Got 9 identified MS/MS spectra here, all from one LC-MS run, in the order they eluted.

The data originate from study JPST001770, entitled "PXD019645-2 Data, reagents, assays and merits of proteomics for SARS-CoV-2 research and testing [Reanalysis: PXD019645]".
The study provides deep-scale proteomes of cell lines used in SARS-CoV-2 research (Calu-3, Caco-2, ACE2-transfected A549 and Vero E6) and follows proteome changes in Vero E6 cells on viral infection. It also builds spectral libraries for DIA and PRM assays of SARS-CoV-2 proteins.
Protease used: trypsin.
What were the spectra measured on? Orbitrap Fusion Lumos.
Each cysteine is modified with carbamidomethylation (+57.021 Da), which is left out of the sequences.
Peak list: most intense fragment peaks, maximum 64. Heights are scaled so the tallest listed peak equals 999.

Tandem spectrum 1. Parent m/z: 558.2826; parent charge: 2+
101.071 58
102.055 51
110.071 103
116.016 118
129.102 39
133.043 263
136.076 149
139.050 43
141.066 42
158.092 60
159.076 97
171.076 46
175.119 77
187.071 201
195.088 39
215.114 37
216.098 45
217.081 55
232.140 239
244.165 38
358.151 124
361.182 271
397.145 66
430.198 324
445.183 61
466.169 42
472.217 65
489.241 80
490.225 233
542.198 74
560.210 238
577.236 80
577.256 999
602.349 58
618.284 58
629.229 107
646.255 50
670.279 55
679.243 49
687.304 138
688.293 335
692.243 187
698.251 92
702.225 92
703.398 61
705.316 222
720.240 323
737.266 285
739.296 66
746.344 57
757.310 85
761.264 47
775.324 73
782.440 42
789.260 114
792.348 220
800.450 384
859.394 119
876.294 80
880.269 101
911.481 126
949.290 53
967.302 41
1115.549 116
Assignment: GEEPTTEKPK
Certainty: 90%
Annotated peaks:
| m/z | ion |
|---|---|
| 102.055 | imm E |
| 129.102 | y1-H2O |
| 159.076 | a2 |
| 187.071 | b2 |
| 244.165 | y2 |
| 602.349 | y5 |
| 703.398 | y6 |
| 782.440 | y7-H2O |
| 800.450 | y7 |
| 911.481 | y8-H2O |
| 1115.549 | parent |

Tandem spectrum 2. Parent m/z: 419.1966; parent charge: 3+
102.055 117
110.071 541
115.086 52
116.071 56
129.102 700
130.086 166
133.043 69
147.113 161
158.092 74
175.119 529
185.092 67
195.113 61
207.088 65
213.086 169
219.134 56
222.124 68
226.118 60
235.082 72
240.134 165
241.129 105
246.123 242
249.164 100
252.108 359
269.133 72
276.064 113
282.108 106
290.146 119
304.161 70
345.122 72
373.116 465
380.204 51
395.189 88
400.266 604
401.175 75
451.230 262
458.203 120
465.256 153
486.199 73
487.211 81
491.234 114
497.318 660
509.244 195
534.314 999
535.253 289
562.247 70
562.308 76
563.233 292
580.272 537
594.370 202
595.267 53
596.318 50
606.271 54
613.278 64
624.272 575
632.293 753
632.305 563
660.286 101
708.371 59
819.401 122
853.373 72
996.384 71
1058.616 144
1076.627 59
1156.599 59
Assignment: HNKEDPDCIK
Certainty: 99%
Annotated peaks:
| m/z | ion |
|---|---|
| 102.055 | imm E |
| 110.071 | imm H |
| 129.102 | y1-H2O |
| 130.086 | y1-NH3 |
| 133.043 | imm C(cam) |
| 147.113 | y1 |
| 235.082 | b2-NH3 |
| 246.123 | b4-H2O(2+) |
| 252.108 | b2 |
| 373.116 | int. PDC |
| 380.204 | b3 |
| 486.199 | int. PDCI |
| 487.211 | int. NKED |
| 491.234 | b4-H2O |
| 509.244 | b4 |
| 535.253 | y4 |
| 624.272 | b5 |
| 632.305 | y5 |
| 996.384 | b8 |

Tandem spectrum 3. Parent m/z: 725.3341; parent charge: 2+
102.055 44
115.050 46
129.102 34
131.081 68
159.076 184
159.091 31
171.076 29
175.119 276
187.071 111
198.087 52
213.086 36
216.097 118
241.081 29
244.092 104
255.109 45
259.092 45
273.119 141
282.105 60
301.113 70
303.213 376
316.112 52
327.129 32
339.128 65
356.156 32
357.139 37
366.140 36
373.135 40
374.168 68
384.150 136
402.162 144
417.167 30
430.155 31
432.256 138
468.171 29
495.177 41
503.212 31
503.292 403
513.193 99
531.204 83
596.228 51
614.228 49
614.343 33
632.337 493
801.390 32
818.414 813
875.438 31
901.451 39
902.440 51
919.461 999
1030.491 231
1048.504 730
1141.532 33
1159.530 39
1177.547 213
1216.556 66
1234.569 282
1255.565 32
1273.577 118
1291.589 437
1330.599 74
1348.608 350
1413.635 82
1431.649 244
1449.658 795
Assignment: TGGGEETWEAEKR
Certainty: 99%
Annotated peaks:
| m/z | ion |
|---|---|
| 102.055 | imm E |
| 115.050 | int. GG |
| 131.081 | a2 |
| 159.076 | b2 |
| 159.091 | imm W |
| 175.119 | y1 |
| 187.071 | int. GE |
| 198.087 | b3-H2O |
| 216.097 | b3 |
| 241.081 | int. EE-H2O |
| 244.092 | int. GGE |
| 255.109 | b4-H2O |
| 259.092 | int. EE |
| 273.119 | b4 |
| 301.113 | int. GGGE |
| 303.213 | y2 |
| 316.112 | int. GEE |
| 373.135 | int. GGEE |
| 374.168 | a5 |
| 384.150 | b5-H2O |
| 402.162 | b5 |
| 432.256 | y3 |
| 503.212 | a6 |
| 503.292 | y4 |
| 513.193 | b6-H2O |
| 531.204 | b6 |
| 632.337 | y5 |
| 801.390 | y6-NH3 |
| 818.414 | y6 |
| 901.451 | y7-H2O |
| 902.440 | y7-NH3 |
| 919.461 | y7 |
| 1030.491 | y8-H2O |
| 1048.504 | y8 |
| 1159.530 | y9-H2O |
| 1177.547 | y9 |
| 1216.556 | y10-H2O |
| 1234.569 | y10 |
| 1273.577 | y11-H2O |
| 1291.589 | y11 |
| 1330.599 | y12-H2O |
| 1348.608 | y12 |
| 1449.658 | parent |

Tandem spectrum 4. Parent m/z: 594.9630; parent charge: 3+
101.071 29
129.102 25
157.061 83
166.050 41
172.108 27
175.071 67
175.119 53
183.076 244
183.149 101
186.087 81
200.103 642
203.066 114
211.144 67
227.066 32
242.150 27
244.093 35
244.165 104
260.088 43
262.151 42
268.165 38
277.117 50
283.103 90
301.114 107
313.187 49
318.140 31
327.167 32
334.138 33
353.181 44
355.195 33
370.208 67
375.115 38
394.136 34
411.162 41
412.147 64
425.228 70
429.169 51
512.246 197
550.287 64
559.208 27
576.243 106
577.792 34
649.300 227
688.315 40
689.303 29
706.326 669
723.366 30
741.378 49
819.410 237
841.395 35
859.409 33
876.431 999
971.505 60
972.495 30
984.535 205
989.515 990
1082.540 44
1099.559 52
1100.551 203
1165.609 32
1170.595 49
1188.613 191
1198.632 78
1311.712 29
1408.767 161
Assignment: SDGDPIVDPEKEKEPK
Certainty: 90%
Annotated peaks:
| m/z | ion |
|---|---|
| 129.102 | y1-H2O |
| 175.071 | a2 |
| 203.066 | b2 |
| 242.150 | y4-H2O(2+) |
| 244.165 | y2 |
| 260.088 | b3 |
| 355.195 | y3-H2O |
| 375.115 | b4 |
| 550.287 | y9(2+) |
| 984.535 | y8 |
| 1082.540 | y9-NH3 |
| 1099.559 | y9 |
| 1198.632 | y10 |
| 1311.712 | y11 |
| 1408.767 | y12 |

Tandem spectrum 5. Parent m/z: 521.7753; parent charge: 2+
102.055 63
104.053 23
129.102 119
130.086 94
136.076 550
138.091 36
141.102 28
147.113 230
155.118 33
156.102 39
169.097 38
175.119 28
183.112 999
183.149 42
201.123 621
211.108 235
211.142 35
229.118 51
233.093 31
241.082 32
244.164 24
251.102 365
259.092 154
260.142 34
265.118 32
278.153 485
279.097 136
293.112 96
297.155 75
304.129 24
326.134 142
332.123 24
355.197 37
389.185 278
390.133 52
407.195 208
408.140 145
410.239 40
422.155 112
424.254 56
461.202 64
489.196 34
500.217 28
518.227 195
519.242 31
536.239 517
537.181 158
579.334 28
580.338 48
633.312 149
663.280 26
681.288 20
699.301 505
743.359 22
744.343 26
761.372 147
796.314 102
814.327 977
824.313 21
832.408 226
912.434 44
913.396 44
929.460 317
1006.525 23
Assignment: LPAQLGQCR
Certainty: 90%
Annotated peaks:
| m/z | ion |
|---|---|
| 175.119 | y1 |
| 183.149 | a2 |
| 211.142 | b2 |
| 410.239 | b4 |
| 580.338 | b6 |
| 633.312 | y5 |
| 744.343 | y6-NH3 |
| 761.372 | y6 |
| 832.408 | y7 |
| 912.434 | y8-NH3 |
| 929.460 | y8 |
Probable co-eluting peptide: EVDYEEMK, 2+, precursor 521.72. Ions: y1 147.113, b2 229.118, y2 278.153, y3 407.195, y4 536.239, y5 699.301, y6 814.327, y7 913.396

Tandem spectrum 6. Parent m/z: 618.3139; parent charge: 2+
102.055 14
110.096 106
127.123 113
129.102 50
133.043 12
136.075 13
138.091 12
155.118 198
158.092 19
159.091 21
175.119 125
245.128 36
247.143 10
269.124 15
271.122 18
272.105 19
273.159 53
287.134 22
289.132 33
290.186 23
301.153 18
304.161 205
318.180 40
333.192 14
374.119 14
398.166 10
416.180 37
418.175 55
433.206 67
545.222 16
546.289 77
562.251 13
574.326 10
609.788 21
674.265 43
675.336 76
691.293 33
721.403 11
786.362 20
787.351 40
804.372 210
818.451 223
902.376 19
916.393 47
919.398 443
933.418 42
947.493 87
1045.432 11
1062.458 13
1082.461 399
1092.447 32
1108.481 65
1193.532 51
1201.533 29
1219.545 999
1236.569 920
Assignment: CKEPFNALTR
Certainty: 90%
Annotated peaks:
| m/z | ion |
|---|---|
| 102.055 | imm E |
| 133.043 | a1 |
| 158.092 | y1-NH3 |
| 175.119 | y1 |
| 271.122 | b2-H2O |
| 272.105 | b2-NH3 |
| 289.132 | b2 |
| 418.175 | b3 |
| 574.326 | y5 |
| 721.403 | y6 |
| 818.451 | y7 |
| 947.493 | y8 |

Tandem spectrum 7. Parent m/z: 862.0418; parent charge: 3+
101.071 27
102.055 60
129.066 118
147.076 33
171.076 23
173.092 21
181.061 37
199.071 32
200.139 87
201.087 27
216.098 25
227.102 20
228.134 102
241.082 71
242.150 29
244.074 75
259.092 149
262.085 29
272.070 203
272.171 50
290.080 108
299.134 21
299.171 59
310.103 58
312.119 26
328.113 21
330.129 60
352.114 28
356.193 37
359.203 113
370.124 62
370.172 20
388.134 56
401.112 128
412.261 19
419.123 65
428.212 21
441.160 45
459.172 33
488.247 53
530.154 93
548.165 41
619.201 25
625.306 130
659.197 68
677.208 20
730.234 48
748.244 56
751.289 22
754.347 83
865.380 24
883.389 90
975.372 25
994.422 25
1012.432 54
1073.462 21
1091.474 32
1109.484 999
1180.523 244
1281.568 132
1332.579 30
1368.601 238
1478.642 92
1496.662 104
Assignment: ECEEEAINIQSTAPEEEHESPR
Certainty: 99%
Annotated peaks:
| m/z | ion |
|---|---|
| 101.071 | imm Q |
| 102.055 | a1 |
| 173.092 | int. TA |
| 200.139 | int. IN-CO |
| 201.087 | int. EA |
| 216.098 | int. QS |
| 227.102 | int. PE |
| 228.134 | int. IN |
| 241.082 | int. EE-H2O |
| 242.150 | int. IQ |
| 259.092 | int. EE |
| 262.085 | a2 |
| 272.070 | b2-H2O |
| 272.171 | y2 |
| 290.080 | b2 |
| 299.171 | int. AIN |
| 312.119 | int. EEA-H2O |
| 330.129 | int. EEA |
| 356.193 | int. NIQ |
| 359.203 | y3 |
| 370.124 | int. EEE-H2O |
| 388.134 | int. EEE |
| 401.112 | b3-H2O |
| 419.123 | b3 |
| 428.212 | int. EAIN |
| 459.172 | int. EEEA |
| 488.247 | y4 |
| 530.154 | b4-H2O |
| 548.165 | b4 |
| 625.306 | y5 |
| 659.197 | b5-H2O |
| 677.208 | b5 |
| 730.234 | b6-H2O |
| 748.244 | b6 |
| 751.289 | int. PEEEHE |
| 754.347 | y6 |
| 865.380 | y7-H2O |
| 883.389 | y7 |
| 975.372 | b8 |
| 994.422 | y8-H2O |
| 1012.432 | y8 |
| 1091.474 | y9-H2O |
| 1109.484 | y9 |
| 1180.523 | y10 |
| 1281.568 | y11 |
| 1368.601 | y12 |
| 1478.642 | y13-H2O |
| 1496.662 | y13 |

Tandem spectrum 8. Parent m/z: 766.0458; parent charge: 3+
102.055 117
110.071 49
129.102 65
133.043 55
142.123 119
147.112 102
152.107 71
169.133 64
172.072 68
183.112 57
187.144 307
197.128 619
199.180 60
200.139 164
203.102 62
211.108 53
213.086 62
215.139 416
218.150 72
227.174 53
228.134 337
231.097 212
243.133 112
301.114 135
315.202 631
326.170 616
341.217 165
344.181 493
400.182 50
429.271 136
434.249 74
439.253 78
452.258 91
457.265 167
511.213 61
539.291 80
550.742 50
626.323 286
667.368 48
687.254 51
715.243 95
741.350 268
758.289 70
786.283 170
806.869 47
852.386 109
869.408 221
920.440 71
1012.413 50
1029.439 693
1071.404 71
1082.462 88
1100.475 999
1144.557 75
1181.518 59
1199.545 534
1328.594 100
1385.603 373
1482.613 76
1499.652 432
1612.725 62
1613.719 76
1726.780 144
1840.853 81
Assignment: LTEILNLNGEVACQDSSHPAK
Certainty: 99%
Annotated peaks:
| m/z | ion |
|---|---|
| 102.055 | imm E |
| 110.071 | imm H |
| 129.102 | y1-H2O |
| 133.043 | imm C(cam) |
| 147.112 | y1 |
| 172.072 | int. NG |
| 187.144 | a2 |
| 197.128 | b2-H2O |
| 199.180 | int. IL-CO |
| 200.139 | y2-H2O |
| 203.102 | int. TE-CO |
| 213.086 | int. TE-H2O |
| 215.139 | b2 |
| 218.150 | y2 |
| 227.174 | int. IL |
| 228.134 | int. LN |
| 231.097 | int. TE |
| 243.133 | int. EI |
| 301.114 | int. NGE |
| 315.202 | y3 |
| 326.170 | b3-H2O |
| 341.217 | int. ILN |
| 344.181 | b3 |
| 400.182 | int. NGEV |
| 429.271 | a4 |
| 434.249 | y4-H2O |
| 439.253 | b4-H2O |
| 452.258 | y4 |
| 457.265 | b4 |
| 539.291 | y5 |
| 550.742 | y10(2+) |
| 626.323 | y6 |
| 667.368 | b6-NH3 |
| 741.350 | y7 |
| 806.869 | y15(2+) |
| 852.386 | y8-NH3 |
| 869.408 | y8 |
| 920.440 | y17(2+) |
| 1012.413 | y9-NH3 |
| 1029.439 | y9 |
| 1082.462 | y10-H2O |
| 1100.475 | y10 |
| 1199.545 | y11 |
| 1328.594 | y12 |
| 1385.603 | y13 |
| 1482.613 | y14-NH3 |
| 1499.652 | y14 |
| 1612.725 | y15 |
| 1613.719 | y15 isotope |
| 1726.780 | y16 |

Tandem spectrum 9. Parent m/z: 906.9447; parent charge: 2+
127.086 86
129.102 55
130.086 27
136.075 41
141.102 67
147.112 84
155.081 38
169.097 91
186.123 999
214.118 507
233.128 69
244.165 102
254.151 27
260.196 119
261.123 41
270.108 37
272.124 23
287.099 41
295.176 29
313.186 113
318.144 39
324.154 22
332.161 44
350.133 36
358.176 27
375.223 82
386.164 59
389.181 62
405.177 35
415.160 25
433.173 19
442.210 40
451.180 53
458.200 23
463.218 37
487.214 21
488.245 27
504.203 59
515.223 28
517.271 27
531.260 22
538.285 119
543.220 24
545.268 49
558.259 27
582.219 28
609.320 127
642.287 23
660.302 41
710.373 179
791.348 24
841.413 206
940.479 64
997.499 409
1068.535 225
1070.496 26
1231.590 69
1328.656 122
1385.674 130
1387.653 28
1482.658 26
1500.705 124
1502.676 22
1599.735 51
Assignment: NVVDGPYAGVMTAYDLK
Certainty: 99%
Annotated peaks:
| m/z | ion |
|---|---|
| 127.086 | int. GP-CO |
| 129.102 | y1-H2O |
| 130.086 | y1-NH3 |
| 136.075 | imm Y |
| 147.112 | y1 |
| 155.081 | int. GP |
| 186.123 | a2 |
| 214.118 | b2 |
| 233.128 | int. PY-CO |
| 260.196 | y2 |
| 261.123 | int. PY |
| 270.108 | int. DGP |
| 272.124 | int. VDG |
| 295.176 | b3-H2O |
| 313.186 | b3 |
| 318.144 | int. GPY |
| 332.161 | int. PYA |
| 350.133 | int. AYD |
| 375.223 | y3 |
| 389.181 | int. GPYA |
| 433.173 | int. DGPY |
| 451.180 | int. TAYD |
| 463.218 | int. AYDL |
| 488.245 | int. PYAGV |
| 538.285 | y4 |
| 609.320 | y5 |
| 710.373 | y6 |
| 841.413 | y7 |
| 940.479 | y8 |
| 997.499 | y9 |
| 1068.535 | y10 |
| 1231.590 | y11 |
| 1328.656 | y12 |
| 1385.674 | y13 |
| 1500.705 | y14 |